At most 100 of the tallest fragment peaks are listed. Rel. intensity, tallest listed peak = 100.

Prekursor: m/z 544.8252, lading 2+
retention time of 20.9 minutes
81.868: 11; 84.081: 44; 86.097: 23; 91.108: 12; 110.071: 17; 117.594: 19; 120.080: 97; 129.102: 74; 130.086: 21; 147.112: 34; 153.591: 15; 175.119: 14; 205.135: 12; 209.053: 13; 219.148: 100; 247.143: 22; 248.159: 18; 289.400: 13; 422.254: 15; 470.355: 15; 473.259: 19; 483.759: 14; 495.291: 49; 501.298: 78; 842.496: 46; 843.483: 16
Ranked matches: {"VFGGVKPGVTK": 0.99}
Molecular formula: C51H85N13O13; Cleavages seen: 5 of 10; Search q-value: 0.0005; Protein match: Multidrug efflux system protein (NITMOv2_0022, A0A0K2G680); Residues: 799-809; Species: Nitrospira moscoviensis
Fragment ions:
  219.148 a2
  120.080 imm F
  501.298 y5
  129.102 y1-H2O
  495.291 y10++
  842.496 y9
  84.081 imm K-NH3
  147.112 y1
  247.143 b2
  130.086 y1-NH3
  248.159 y2

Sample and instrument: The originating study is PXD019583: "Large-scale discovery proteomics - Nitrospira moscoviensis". Sample species: Nitrospira moscoviensis. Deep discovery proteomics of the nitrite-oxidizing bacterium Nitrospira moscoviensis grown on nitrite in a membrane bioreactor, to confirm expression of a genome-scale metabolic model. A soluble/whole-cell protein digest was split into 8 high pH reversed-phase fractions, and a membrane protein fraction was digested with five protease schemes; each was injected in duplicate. Sample conditions: run type: fraction series; strain: M-1; genome: NZ_CP011801.1; material: cells; medium: NOB mineral salts medium with nitrite; setting: membrane bioreactor, steady state; extract: soluble protein fraction, high pH reversed-phase fractionated; fraction: high pH fraction 8. Peptides were produced with trypsin as the protease. Acquisition instrument: Q Exactive.